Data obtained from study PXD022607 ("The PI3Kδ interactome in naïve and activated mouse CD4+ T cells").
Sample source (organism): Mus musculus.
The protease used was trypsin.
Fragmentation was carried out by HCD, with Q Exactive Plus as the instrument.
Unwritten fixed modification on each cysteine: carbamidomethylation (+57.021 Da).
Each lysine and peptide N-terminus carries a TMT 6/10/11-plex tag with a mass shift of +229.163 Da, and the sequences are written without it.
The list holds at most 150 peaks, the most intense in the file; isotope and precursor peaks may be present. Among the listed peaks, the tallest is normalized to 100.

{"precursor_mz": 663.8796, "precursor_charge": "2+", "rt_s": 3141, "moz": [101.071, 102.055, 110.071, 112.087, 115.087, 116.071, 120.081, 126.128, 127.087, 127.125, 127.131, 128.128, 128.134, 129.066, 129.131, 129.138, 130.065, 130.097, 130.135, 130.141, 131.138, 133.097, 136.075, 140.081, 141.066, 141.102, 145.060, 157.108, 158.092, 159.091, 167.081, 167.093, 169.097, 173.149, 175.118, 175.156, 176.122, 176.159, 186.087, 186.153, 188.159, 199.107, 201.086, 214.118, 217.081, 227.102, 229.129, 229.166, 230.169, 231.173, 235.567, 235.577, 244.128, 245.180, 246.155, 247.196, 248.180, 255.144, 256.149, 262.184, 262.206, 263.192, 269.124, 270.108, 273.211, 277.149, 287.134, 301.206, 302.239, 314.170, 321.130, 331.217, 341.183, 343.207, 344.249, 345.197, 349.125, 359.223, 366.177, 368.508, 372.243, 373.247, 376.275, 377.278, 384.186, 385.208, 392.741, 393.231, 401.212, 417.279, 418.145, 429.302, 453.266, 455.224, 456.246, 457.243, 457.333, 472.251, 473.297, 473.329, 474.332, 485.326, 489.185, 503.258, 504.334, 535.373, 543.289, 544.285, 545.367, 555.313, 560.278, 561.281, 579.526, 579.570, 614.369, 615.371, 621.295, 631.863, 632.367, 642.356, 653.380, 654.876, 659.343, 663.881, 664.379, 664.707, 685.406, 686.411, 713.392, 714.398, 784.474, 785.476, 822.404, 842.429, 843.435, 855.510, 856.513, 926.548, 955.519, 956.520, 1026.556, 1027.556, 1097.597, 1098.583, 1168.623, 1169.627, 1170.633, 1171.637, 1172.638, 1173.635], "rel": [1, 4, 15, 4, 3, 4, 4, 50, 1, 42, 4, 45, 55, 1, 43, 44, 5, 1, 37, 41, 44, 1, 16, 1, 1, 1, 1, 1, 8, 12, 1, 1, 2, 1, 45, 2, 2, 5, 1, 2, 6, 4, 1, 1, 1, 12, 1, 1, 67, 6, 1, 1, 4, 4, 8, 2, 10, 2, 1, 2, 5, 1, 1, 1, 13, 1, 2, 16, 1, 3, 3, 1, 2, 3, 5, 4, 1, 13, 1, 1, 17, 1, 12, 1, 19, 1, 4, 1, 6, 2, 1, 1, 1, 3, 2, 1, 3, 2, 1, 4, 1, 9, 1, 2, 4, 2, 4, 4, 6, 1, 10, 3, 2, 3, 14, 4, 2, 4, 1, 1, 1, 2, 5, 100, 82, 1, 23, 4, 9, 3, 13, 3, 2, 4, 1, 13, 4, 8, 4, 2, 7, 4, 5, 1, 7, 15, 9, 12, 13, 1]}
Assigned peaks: 663.881 precursor²⁺ | 664.379 precursor²⁺ M+1 | 230.169 cleaved tag | 128.134 reporter | 126.128 reporter | 128.128 reporter | 175.118 y1 | 129.138 reporter | 131.138 reporter | 129.131 reporter | 127.125 reporter | 130.141 reporter | 130.135 reporter | 685.406 b5 | 384.186 y3-NH3 | 372.243 b2 | 301.206 b1 | 614.369 b4 | 784.474 b6 | 855.510 b7 | 273.211 a1 | 227.102 PE internal | 485.326 b3 | 713.392 y7 | 926.548 b8 | 158.092 y1-NH3 | 1026.556 y10 | 401.212 y3 | 231.173 cleaved tag M+1 | 344.249 a2 | 686.411 b5 M+1 | 955.519 y9 | 615.371 b4 M+1 | 112.087 Imm-R-NH3 | 102.055 Imm-E | 127.131 reporter | 1027.556 y10 M+1 | 842.429 y8 | 543.289 y5 | 199.107 PE-CO internal | 856.513 b7 M+1 | 457.333 a3 | 455.224 y4-NH3 | 785.476 b6 M+1 | 314.170 ALE internal | 714.398 y7 M+1 | 654.876 precursor-H2O²⁺ | 287.134 y2-NH3 | 169.097 AP internal | 176.122 y1 M+1 | 472.251 y4 | 956.520 y9 M+1 | 385.208 ALEA internal | 201.086 EA internal | 141.102 AP-CO internal | 373.247 b2 M+1 | 642.356 y6 | 843.435 y8 M+1 | 157.108 y1-H2O
Candidate: AALEAVAAPER, near certain
Modified residues: only the fixed ones; Elemental formula: C55[13C]4H100N15[15N]O18; Precursor error: -4.5 ppm; Bond coverage: 9 of 10; Organism: Mus musculus; Neutral mass: 1325.745 Da; Order not fixed by the main ion series: P9-E10